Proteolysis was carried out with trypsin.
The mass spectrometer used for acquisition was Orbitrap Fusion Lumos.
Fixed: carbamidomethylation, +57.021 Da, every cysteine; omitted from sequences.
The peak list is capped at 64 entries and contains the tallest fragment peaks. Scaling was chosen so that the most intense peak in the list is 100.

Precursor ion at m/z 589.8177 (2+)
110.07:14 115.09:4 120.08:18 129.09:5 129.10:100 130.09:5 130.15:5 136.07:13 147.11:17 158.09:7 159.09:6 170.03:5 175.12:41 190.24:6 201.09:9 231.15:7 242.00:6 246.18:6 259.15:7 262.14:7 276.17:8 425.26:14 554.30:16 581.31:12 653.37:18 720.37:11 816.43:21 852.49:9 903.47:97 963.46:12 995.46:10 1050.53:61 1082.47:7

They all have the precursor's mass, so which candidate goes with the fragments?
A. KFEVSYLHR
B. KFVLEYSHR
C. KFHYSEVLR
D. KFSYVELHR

D, which is KFSYVELHR. Totals of matched b and y ions: 5 for A, 4 for B, 4 for C and 8 for D.

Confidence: firm, 99%
Assigned peaks:
m/z 175.12: y1
m/z 425.26: y3
m/z 554.30: y4
m/z 653.37: y5
m/z 816.43: y6
m/z 903.47: y7
m/z 1050.53: y8
m/z 276.17: b2
m/z 158.09: y1-17
m/z 581.31: p-17^2
m/z 110.07: H immonium
m/z 120.08: F immonium
m/z 136.07: Y immonium